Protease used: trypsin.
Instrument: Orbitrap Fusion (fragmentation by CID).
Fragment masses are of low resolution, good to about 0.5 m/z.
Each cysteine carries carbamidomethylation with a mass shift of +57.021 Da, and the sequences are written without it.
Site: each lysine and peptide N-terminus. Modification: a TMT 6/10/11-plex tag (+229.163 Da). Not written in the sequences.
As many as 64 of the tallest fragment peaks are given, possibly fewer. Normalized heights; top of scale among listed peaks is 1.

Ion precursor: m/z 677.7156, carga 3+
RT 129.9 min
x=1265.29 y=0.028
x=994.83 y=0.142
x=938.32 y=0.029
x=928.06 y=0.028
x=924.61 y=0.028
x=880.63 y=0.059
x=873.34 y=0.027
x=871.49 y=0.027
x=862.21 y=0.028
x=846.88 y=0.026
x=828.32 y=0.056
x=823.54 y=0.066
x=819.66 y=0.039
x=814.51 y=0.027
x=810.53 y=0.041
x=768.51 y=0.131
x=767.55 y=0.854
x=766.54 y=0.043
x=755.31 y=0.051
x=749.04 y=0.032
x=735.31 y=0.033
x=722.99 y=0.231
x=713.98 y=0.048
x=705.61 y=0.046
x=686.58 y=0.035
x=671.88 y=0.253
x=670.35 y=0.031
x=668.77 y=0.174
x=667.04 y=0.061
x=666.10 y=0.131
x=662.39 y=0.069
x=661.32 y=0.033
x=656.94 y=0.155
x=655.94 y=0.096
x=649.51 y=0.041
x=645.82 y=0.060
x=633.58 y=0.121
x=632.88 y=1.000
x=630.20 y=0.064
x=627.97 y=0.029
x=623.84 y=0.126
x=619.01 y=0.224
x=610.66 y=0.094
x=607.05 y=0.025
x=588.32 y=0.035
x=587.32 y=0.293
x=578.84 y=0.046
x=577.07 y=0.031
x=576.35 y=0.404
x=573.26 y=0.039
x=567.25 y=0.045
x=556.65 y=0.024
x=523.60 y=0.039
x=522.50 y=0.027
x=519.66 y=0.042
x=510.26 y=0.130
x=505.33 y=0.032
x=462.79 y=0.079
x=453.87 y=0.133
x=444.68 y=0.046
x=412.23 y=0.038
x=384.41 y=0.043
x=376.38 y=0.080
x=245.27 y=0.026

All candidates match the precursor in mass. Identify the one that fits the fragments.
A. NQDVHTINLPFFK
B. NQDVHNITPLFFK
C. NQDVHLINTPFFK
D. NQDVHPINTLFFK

A

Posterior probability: 99%
Peak labels: 632.88 (b(9)(2+)), 767.55 (y(4)), 576.35 (b(8)(2+)), 587.32 (b(3)), 671.88 (prec-H2O(3+)), 722.99 (y(10)(2+)), 994.83 (y(6)), 453.87 (b(6)-H2O(2+)), 768.51 (y(4) isotope), 510.26 (b(7)-H2O(2+)), 623.84 (b(9)-H2O(2+)), 376.38 (y(1)), 462.79 (b(6)(2+)), 823.54 (b(5)), 880.63 (y(5)), 384.41 (y(4)(2+)), 588.32 (b(3) isotope), 686.58 (b(4)), 924.61 (b(6))